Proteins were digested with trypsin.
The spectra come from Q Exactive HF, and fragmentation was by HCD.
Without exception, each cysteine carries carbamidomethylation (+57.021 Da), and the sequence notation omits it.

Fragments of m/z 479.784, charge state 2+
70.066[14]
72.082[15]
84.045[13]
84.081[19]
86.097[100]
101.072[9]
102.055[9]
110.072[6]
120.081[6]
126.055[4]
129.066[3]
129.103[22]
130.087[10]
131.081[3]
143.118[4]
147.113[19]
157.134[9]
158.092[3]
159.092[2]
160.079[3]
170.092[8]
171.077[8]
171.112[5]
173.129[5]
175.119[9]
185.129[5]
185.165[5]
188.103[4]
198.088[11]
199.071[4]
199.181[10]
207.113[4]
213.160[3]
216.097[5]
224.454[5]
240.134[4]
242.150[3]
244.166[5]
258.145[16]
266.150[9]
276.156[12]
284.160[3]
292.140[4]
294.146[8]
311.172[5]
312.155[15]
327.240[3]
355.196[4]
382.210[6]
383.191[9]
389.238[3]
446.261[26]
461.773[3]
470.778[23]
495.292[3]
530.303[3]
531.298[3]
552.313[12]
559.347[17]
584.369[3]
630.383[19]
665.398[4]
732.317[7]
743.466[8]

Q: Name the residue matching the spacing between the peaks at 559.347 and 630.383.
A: Here the gap is 71.036, a match for alanine (A) with its residue mass of 71.037.

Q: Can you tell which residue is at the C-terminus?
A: Residue: lysine (K).

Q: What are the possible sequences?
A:
- QSLALGLEK - firm

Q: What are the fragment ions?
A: y1 147.113, y2 276.156, y3 389.238, y4 446.261, y5 559.347, y6 630.383, y7 743.466, b2 216.097, y1-H2O 129.103, y1-NH3 130.087, y2-H2O 258.145, b2-H2O 198.088, b2-NH3 199.071, b3-H2O 311.172, b3-NH3 312.155, b4-H2O 382.210, b4-NH3 383.191, b5-H2O 495.292, b6-H2O 552.313, b7-H2O 665.398, a1 101.072, a2 188.103, precursor-H2O(2+) 470.778, internal LG-CO 143.118, internal LA-CO 157.134, internal LG 171.112, internal LA 185.129, internal ALG 242.150, Imm-E-H2O 84.045, Imm-K-NH3 84.081, Imm-L/I 86.097, Imm-E 102.055

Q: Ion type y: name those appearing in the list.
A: y1, y2, y3, y4, y5, y6 and y7.

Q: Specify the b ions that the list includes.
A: b2.

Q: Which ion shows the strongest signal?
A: m/z 86.097 represents Imm-L/I, namely the immonium ion of leucine or isoleucine.

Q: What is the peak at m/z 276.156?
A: Ion: y2. m/z: 276.156. Corresponds to the last 2 residues (EK), charge 1+.